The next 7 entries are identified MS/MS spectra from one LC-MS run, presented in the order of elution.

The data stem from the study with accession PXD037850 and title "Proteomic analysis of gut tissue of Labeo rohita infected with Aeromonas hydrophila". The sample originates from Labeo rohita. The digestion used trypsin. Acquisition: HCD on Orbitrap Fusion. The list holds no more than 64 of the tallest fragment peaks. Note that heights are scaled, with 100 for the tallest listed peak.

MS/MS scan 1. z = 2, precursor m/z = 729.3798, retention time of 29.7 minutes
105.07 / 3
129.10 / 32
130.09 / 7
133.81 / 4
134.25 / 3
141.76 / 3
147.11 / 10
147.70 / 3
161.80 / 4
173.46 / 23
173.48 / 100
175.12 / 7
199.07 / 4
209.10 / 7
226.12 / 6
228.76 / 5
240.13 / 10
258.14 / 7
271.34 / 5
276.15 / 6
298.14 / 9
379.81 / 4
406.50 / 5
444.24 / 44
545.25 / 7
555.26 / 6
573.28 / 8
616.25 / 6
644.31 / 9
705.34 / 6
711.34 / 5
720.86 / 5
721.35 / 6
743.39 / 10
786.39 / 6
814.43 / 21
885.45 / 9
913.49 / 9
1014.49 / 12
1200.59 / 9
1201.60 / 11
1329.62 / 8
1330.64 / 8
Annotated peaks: 147.11 y1 | 276.15 y2 | 444.24 y4 | 573.28 y5 | 743.39 y7 | 814.43 y8 | 913.49 y9 | 1200.59 y12 | 1329.62 y13 | 258.14 b2 | 545.25 b5 | 644.31 b6 | 786.39 b8 | 885.45 b9 | 1014.49 b10 | 129.10 y1-H2O | 130.09 y1-NH3 | 555.26 y5-H2O | 240.13 b2-H2O | 720.86 parent-NH3(2+) | 298.14 internal EPA | 721.35 parent-NH3(2+) M+1 | 1201.60 y12 M+1
Best hit: KEESAVAAVEPAEK - 0.99
Calculated monoisotopic mass: 1456.7409 Da | Residues whose order the peaks leave open: E3-A5, P11-A12

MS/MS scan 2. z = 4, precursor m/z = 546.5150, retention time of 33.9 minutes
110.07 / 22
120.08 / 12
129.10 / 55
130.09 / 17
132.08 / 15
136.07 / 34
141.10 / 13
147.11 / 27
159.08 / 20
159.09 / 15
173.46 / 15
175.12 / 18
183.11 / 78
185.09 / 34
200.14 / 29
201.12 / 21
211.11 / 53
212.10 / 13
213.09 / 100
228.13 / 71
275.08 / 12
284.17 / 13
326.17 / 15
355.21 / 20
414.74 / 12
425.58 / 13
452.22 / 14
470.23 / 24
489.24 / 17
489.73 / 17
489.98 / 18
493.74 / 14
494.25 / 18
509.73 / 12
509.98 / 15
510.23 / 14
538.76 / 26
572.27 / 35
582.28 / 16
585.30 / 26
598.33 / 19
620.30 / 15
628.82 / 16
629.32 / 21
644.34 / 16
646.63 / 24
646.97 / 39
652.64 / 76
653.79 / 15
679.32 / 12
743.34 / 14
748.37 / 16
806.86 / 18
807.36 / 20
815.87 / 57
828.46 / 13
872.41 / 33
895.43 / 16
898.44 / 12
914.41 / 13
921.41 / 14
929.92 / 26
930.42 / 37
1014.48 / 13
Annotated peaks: 147.11 y1 | 284.17 y2 | 355.21 y3 | 470.23 y4 | 598.33 y5 | 679.32 y11(2+) | 815.87 y14(2+) | 872.41 y15(2+) | 929.92 y16(2+) | 652.64 y17(3+) | 489.73 y17(4+) | 228.13 b2 | 129.10 y1-H2O | 130.09 y1-NH3 | 452.22 y4-H2O | 806.86 y14-H2O(2+) | 807.36 y14-NH3(2+) | 921.41 y16-NH3(2+) | 211.11 b2-NH3 | 200.14 a2 | 326.17 internal PDI | 110.07 imm. H | 159.09 imm. W | 489.98 y17(4+) M+1 | 930.42 y16(2+) M+1
Best hit: LNPDIGTDKDSENWKDAHK - 0.99
Calculated monoisotopic mass: 2182.0291 Da | Residues whose order the peaks leave open: L1-N2, G6-D8, K9-W14

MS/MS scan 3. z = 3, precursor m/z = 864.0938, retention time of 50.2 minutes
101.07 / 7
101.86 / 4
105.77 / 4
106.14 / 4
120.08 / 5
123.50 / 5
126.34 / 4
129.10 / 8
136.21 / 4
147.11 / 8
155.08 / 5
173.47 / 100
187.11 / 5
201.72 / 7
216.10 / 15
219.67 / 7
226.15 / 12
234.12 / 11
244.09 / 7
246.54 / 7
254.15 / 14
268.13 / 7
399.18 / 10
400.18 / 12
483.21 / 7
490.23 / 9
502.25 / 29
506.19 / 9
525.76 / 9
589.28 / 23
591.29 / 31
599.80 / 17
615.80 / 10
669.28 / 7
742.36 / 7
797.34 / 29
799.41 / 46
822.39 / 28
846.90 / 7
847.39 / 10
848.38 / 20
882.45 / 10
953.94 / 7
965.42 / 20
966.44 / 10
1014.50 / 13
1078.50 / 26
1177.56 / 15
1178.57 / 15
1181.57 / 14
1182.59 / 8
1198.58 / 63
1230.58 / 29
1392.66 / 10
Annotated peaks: 147.11 y1 | 502.25 y4 | 589.28 y5 | 799.41 y7 | 1014.50 y9 | 1198.58 y11 | 599.80 y11(2+) | 669.28 b6 | 797.34 b7 | 965.42 b9 | 483.21 b9(2+) | 1078.50 b10 | 1177.56 b11 | 1392.66 b13 | 129.10 y1-H2O | 1181.57 y11-NH3 | 1178.57 y22-H2O(2+) | 187.11 internal VS | 216.10 internal SQ | 400.18 internal SQPS | 101.07 imm. Q
Best hit: TDEVSHQPALVSQPSSQPLSPEEK - 0.90
Calculated monoisotopic mass: 2589.2558 Da | Residues whose order the peaks leave open: T1-H6, P8-A9, S12-Q13, P14-S15, S16-Q17, P18-L19, P21-E23

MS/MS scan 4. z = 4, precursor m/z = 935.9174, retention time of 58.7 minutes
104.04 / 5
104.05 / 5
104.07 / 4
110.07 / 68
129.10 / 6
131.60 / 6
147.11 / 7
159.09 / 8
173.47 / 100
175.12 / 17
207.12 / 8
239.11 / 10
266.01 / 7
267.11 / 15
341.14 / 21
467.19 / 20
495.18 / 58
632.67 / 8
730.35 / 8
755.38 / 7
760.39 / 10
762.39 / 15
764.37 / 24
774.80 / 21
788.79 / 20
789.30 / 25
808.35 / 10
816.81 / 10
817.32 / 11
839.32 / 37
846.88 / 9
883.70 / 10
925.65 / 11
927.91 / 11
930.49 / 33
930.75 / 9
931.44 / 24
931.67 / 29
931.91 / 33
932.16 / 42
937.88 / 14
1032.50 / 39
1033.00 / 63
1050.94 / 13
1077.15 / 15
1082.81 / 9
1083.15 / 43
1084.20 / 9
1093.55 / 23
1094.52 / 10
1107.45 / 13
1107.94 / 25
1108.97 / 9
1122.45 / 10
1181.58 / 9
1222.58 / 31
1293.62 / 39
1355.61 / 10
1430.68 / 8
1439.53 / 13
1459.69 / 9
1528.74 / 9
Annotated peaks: 175.12 y1 | 760.39 y6 | 930.49 y8 | 1093.55 y9 | 1222.58 y10 | 1293.62 y11 | 1430.68 y12 | 764.37 y13(2+) | 1032.50 y18(2+) | 1082.81 y29(3+) | 495.18 b4 | 1439.53 b13 | 788.79 b14(2+) | 839.32 b15(2+) | 1107.45 b20(2+) | 755.38 y13-H2O(2+) | 239.11 internal HT | 267.11 internal EH | 341.14 internal PEN | 104.05 imm. M | 110.07 imm. H | 789.30 b14(2+) M+1 | 1033.00 y18(2+) M+1
Best hit: (ac)-ADEHPDAEQSMEGHTPVPENPHAEYGLTENIQR - 0.90
Calculated monoisotopic mass: 3739.6445 Da | Residues whose order the peaks leave open: A1-H4, P5-G13, P16-N20, G26-L27, T28-Q32

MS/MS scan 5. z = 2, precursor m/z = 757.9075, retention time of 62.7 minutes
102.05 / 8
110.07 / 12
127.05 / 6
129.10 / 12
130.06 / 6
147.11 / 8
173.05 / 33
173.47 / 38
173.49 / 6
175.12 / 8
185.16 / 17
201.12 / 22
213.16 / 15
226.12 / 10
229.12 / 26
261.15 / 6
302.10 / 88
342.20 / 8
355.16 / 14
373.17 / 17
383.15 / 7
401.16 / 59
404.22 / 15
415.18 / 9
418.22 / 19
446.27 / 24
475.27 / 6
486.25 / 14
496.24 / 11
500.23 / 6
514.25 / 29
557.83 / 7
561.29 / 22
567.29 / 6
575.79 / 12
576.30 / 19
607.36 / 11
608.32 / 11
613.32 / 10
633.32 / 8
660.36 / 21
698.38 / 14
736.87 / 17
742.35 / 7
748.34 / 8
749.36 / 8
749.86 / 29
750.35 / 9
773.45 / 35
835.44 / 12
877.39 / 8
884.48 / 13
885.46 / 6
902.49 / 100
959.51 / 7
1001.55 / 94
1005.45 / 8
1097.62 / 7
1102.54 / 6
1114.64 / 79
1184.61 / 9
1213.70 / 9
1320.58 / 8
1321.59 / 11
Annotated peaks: 147.11 y1 | 446.27 y4 | 561.29 y5 | 660.36 y6 | 773.45 y7 | 902.49 y8 | 1001.55 y9 | 1114.64 y10 | 557.83 y10(2+) | 1213.70 y11 | 607.36 y11(2+) | 173.05 b2 | 302.10 b3 | 401.16 b4 | 514.25 b5 | 613.32 b6 | 742.35 b7 | 129.10 y1-H2O | 884.48 y8-H2O | 885.46 y8-NH3 | 1097.62 y10-NH3 | 383.15 b4-H2O | 496.24 b5-H2O | 373.17 a4 | 486.25 a5 | 185.16 internal VL-CO | 201.12 internal EV-CO | 213.16 internal VL | 229.12 internal EV | 342.20 internal EVL | 102.05 imm. E
Best hit: GDEVLVELVDNGKK - 0.99
Calculated monoisotopic mass: 1513.7988 Da | Residues whose order the peaks leave open: G1-D2, N11-K13
Another precursor seems to contribute: IRELEGHISDLQEDLESER/3 at m/z 756.71, with 175.12 y1 | 633.32 y5 | 698.38 b6 | 748.34 y6 | 835.44 b7 | 877.39 y7 | 1005.45 y8 | 1320.58 y11

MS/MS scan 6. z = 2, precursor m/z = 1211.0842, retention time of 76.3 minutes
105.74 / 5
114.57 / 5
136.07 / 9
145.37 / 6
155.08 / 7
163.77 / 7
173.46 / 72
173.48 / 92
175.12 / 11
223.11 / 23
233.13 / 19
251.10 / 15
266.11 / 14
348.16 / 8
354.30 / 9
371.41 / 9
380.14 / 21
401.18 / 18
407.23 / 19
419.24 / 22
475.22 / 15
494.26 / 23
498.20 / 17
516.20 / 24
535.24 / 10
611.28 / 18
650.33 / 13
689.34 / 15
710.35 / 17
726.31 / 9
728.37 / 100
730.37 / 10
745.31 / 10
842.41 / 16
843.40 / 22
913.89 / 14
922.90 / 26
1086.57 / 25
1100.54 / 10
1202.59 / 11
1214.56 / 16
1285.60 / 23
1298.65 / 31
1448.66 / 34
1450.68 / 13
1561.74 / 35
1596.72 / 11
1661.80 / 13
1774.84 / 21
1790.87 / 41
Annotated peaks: 407.23 y3 | 494.26 y4 | 728.37 y6 | 1214.56 y10 | 1285.60 y11 | 1448.66 y12 | 1561.74 y13 | 1774.84 y15 | 710.35 y6-H2O | 266.11 b3-H2O | 516.20 b5-H2O | 223.11 internal YS-CO | 251.10 internal YS | 136.07 imm. Y
Best hit: EGPYSINVLYADEEIPHSPYK - 0.90
Calculated monoisotopic mass: 2420.1536 Da | Residues whose order the peaks leave open: E1-I6, N7-V8, D12-I15, P16-H17, P19-K21

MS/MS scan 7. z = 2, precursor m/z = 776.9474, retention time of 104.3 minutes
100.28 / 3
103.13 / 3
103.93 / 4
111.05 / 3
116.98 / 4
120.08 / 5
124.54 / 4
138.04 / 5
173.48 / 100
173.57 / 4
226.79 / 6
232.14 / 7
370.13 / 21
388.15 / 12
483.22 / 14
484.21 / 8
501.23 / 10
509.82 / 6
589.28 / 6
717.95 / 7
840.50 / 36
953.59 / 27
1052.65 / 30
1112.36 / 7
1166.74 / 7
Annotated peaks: 232.14 y2 | 840.50 y7 | 953.59 y8 | 1052.65 y9 | 388.15 b4 | 501.23 b5 | 370.13 b4-H2O | 483.22 b5-H2O
Best hit: (ac)-SGNSLVLPIVLWGR - 0.90
Calculated monoisotopic mass: 1551.8773 Da | Residues whose order the peaks leave open: S1-S4, P8-W12, G13-R14